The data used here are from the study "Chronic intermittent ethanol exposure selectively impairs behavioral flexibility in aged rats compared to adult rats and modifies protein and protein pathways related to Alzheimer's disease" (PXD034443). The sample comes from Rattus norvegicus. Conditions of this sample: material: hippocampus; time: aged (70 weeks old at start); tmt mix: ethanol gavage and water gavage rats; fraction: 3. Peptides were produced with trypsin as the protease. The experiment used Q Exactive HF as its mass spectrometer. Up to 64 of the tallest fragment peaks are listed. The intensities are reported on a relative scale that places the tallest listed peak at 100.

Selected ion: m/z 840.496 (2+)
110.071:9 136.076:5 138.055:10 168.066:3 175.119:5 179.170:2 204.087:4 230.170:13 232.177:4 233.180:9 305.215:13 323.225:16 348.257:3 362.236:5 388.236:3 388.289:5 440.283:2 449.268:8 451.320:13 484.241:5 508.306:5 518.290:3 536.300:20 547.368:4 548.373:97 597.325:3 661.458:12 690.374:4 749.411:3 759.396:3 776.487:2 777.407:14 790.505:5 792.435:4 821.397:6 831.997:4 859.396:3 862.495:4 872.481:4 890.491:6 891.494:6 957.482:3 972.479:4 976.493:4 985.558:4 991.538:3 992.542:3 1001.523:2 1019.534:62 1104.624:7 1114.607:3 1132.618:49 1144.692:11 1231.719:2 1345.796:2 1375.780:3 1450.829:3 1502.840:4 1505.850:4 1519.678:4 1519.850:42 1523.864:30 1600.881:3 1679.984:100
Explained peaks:
tag ion 305.215
b1 362.236
b2 449.268
y1 451.320
internal PGSLE 484.241
a3 508.306
b3-H2O 518.290
b3 536.300
y2 548.373
internal PGSLEI 597.325
y3 661.458
b5 690.374
a6 749.411
b6-H2O 759.396
b6 777.407
y4 790.505
a7 862.495
b7-H2O 872.481
b7 890.491
b7 M+1 891.494
a8 991.538
a8 M+1 992.542
b8-H2O 1001.523
b8 1019.534
a9 1104.624
b9-H2O 1114.607
b9 1132.618
y8 1144.692
y9 1231.719
precursor 1679.984
Assignment: [TMTpro]-GSSPGSLEIPK[TMTpro]
Match confidence: high
PTMs: a TMTpro tag on the N-terminus and a TMTpro tag on K11
Formula: C62[13C]14H128N14[15N]4O23
Monoisotopic mass: 1678.9751 Da
Bonds covered: 9 of 10
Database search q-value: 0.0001
Neutral mass: 1678.977 Da